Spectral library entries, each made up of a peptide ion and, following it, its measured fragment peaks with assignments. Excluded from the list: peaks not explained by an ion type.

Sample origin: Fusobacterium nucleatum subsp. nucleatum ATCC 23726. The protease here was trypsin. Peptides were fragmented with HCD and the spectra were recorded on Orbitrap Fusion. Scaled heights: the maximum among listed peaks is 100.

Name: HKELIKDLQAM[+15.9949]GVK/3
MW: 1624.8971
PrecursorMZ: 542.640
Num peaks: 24
147.113 71 y1
248.151 24 b2-H2O
266.161 51 b2
303.203 32 y3
375.242 26 b6++
377.192 20 b3-H2O
386.238 18 y4-CH4SO
395.205 30 b3
432.751 44 b7++
457.281 39 y5-CH4SO
484.316 18 int(KELI)
489.292 20 b8++
508.289 50 b4
585.339 26 y6-CH4SO
593.379 21 a5
621.375 73 b5
632.313 21 y6-NH3
690.868 21 b12++
698.418 34 y7-CH4SO
744.929 18 y13++
762.419 33 y7
813.454 71 precursor++
877.450 100 y8
1005.540 24 y9
Confidence: 99%

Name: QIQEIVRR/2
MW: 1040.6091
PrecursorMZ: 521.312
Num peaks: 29
101.071 9 a1
112.088 6 R-NH3 immonium
175.119 38 y1
214.157 30 a2
224.141 7 b2-H2O
225.127 5 b2-NH3
242.152 8 b2
258.110 5 int(QE)
272.192 4 y4++
314.197 6 y2-NH3
352.203 3 b3-H2O
353.186 9 b3-NH3
400.741 8 y6++
413.264 11 y3-NH3
430.289 4 y3
434.247 3 b7++
457.286 7 y7++
481.249 4 b4-H2O
499.261 4 b4
512.309 54 precursor-H2O++
512.805 100 precursor-NH3++
526.349 9 y4-NH3
543.375 7 y4
655.390 13 y5-NH3
672.417 6 y5
783.449 20 y6-NH3
800.476 12 y6
850.480 4 b7-NH3
867.504 9 b7
Confidence: 99%